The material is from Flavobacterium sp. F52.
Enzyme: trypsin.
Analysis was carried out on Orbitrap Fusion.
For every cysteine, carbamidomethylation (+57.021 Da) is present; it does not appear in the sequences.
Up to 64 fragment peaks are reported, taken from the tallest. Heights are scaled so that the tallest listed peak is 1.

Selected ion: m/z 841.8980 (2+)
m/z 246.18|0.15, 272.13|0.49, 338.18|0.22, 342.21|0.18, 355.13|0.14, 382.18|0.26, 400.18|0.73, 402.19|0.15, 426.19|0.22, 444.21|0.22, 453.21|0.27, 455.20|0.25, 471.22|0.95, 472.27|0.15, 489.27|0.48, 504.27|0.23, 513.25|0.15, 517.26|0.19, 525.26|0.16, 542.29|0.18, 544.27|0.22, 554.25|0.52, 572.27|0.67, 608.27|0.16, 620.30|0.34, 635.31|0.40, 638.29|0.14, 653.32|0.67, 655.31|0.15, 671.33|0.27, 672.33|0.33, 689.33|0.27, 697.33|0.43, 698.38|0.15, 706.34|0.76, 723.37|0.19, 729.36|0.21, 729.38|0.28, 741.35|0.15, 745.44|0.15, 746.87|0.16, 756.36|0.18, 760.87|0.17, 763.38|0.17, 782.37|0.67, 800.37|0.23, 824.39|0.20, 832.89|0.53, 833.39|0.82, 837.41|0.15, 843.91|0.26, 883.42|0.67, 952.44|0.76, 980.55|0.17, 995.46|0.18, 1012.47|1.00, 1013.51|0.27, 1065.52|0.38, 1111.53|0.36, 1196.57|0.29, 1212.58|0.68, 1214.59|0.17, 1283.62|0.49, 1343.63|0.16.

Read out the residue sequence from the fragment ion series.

Precursor: m/z 841.8980; charge: 2+; neutral mass: 1681.781 Da.

The y series goes from the C-terminus, and its starting value is water plus a proton (19.018):
y2 246.18: +227.16 = possibly K + V (order not shown)
y4 504.27: +258.09 = maybe E + E
y5 635.31: +131.04 = M
y6 782.37: +147.06 = F
y7 883.42: +101.05 = T
y8 1012.47: +129.05 = E
y9 1111.53: +99.06 = V
y10 1212.58: +101.05 = T
y11 1283.62: +71.04 = A
How far from the last y ion to MH+? 399.17 = a stretch of undetermined residues

The b ions, taken from the N-terminus, build up from a proton (1.007):
b ion 272.13: +271.12 = possibly D + R (order not shown)
b ion 400.18: +128.05 = Q
b ion 471.22: +71.04 = A
b ion 572.27: +101.05 = T
b ion 671.33: +99.06 = V
b ion 800.37: +129.04 = E

Putting the steps together: [gap 271.12]QATVETFM[gap 258.09][gap 227.16]. This is not a full sequence.

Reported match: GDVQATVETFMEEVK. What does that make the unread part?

271.12 Da is GDV, whose residues add up to 271.117.
258.09 Da is EE, whose residues add up to 258.085.
227.16 Da is VK, whose residues add up to 227.163.
Peptide mass: 1681.787 Da (calculated).

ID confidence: 99%
Interpreted peaks: 246.18 y2, 272.13 b3, 382.18 b4-H2O, 400.18 b4, 453.21 b5-H2O, 471.22 b5, 504.27 y4, 544.27 a6, 554.25 b6-H2O, 572.27 b6, 635.31 y5, 653.32 b7-H2O, 671.33 b7, 697.33 y12-H2O^2, 706.34 y12^2, 746.87 y13-H2O^2, 782.37 y6, 800.37 b8, 832.89 prec-H2O^2, 833.39 prec-H2O^2 isotope, 883.42 y7, 1012.47 y8, 1111.53 y9, 1212.58 y10, 1283.62 y11